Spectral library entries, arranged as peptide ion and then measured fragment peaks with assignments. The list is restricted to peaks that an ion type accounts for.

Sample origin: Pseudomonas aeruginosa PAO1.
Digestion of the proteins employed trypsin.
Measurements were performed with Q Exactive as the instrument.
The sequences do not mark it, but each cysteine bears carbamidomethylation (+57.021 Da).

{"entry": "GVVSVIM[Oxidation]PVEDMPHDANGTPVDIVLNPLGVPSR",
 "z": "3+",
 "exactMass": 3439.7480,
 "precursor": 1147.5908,
 "mzs": [157.097,175.119,187.107,211.144,256.165,261.124,268.165,300.190,312.155,325.186,343.196,359.201,424.253,438.271,442.267,515.291,555.349,725.428,839.471,952.555,1051.622,1084.562,1164.703,1370.193,1370.688,1443.713,1475.849,1633.937,1818.977],
 "intensities": [0.11,0.08,0.11,0.06,0.37,0.07,0.13,0.10,0.11,1.00,0.27,0.89,0.50,0.38,0.13,0.14,0.13,0.79,0.30,0.35,0.31,0.12,0.41,0.14,0.46,0.14,0.73,0.12,0.11],
 "label": ["b2","y1","VS internal","PL internal","b3","IM[Oxidation] internal","PLG internal","SVI internal","PVD internal","b4-H2O","b4","y3","b5-H2O","LNPL internal","b5","y5","b6","y7","y8","y9","y10","y21 2+","y11","y26 2+","b13","y27 2+","y14","y16","y18"]}
Match probability: 90%
Alternatives: GVVSVIMPVEDM[Oxidation]PHDANGTPVDIVLNPLGVPSR, probability 10%